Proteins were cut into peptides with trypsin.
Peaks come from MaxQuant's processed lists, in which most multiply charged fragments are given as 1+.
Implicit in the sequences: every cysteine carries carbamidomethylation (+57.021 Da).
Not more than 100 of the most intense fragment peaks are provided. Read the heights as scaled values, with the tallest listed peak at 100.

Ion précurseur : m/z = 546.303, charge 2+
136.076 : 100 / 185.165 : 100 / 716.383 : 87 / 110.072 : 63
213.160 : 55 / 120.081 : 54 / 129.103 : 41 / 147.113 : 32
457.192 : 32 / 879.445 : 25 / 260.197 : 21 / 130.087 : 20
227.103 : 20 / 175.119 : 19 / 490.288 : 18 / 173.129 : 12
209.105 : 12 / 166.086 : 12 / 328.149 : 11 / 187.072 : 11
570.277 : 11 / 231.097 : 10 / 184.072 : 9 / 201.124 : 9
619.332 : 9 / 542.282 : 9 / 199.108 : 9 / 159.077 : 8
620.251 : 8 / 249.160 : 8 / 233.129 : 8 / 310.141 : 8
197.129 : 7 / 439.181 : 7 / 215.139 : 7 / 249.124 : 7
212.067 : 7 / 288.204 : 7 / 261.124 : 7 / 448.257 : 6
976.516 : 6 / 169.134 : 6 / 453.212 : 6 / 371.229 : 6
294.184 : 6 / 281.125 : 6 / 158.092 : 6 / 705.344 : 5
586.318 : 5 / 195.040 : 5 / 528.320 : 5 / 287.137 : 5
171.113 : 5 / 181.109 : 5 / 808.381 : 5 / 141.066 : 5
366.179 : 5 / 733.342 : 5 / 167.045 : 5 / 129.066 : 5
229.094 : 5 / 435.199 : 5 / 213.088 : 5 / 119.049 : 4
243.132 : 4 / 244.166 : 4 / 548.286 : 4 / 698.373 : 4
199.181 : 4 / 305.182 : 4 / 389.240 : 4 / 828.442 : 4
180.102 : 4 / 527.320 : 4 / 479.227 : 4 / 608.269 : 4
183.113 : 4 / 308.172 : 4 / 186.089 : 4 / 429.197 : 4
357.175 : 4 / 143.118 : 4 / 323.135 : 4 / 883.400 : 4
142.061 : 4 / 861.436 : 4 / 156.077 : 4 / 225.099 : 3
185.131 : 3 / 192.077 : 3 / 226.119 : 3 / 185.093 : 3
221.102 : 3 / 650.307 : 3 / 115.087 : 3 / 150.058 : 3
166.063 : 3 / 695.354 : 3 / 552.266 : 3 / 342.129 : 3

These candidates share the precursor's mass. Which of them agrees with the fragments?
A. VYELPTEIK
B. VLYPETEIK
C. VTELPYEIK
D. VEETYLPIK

Choose B, VLYPETEIK.

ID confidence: 99%
Ion assignments: y1-H2O 129.103 | y1-NH3 130.087 | imm Y 136.076 | y1 147.113 | a2 185.165 | PE-CO internal 199.108 | ET-H2O internal 213.088 | b2 213.160 | PE internal 227.103 | ET internal 231.097 | YP-CO internal 233.129 | y2 260.197 | YP internal 261.124 | PET-H2O internal 310.141 | PET internal 328.149 | y3-H2O 371.229 | y3 389.240 | PETE internal 457.192 | y4 490.288 | PETEI internal 570.277 | y5 619.332 | y6-H2O 698.373 | y6 716.383 | y7-H2O 861.436 | y7 879.445